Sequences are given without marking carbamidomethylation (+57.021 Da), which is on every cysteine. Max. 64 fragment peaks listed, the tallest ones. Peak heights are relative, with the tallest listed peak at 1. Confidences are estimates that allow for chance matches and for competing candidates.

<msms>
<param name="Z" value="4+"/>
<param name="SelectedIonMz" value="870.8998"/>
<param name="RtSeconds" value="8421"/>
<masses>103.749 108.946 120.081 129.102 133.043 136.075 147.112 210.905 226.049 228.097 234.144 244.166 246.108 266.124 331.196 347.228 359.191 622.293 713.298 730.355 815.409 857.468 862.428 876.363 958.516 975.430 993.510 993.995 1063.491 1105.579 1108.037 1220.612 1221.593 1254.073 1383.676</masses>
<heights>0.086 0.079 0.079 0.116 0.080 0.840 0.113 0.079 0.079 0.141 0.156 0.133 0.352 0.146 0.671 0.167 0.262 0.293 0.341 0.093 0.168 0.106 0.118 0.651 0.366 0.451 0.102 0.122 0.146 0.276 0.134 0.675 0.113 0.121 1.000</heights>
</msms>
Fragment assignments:
147.112,y1+
234.144,y2+
347.228,y3+
730.355,y12++
815.409,y14++
1108.037,y19++
266.124,b2+
713.298,b6+
876.363,b7+
975.430,b8+
129.102,y1-H2O+
120.081,immonium F
133.043,immonium C(cam)
136.075,immonium Y
Possible peptides:
* HQLSSCYVGSM(ox)NDNIEGIFDDFKEM(ox)ALLSK (0.90)
Elemental formula: C149H230N38O52S3 | Mass error: +0.5 ppm | Backbone bonds with an ion: 10 of 29 | From protein: Ribonucleoside-diphosphate reductase (NAMH_0403, B9L868) | Location: 233-262 | Stretches of unproven order: H1-Q2, L3-C6, G9-M11, N12-E16, G17-I18, F19-L27

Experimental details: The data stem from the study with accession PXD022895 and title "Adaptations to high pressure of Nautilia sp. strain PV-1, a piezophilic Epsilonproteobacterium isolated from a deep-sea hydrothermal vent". The material is from Nautilia sp. PV-1. Sample conditions: strain: PV-1; material: cells; genome: NZ_CP026530. Protease used: trypsin. The peptides were measured on Q Exactive HF.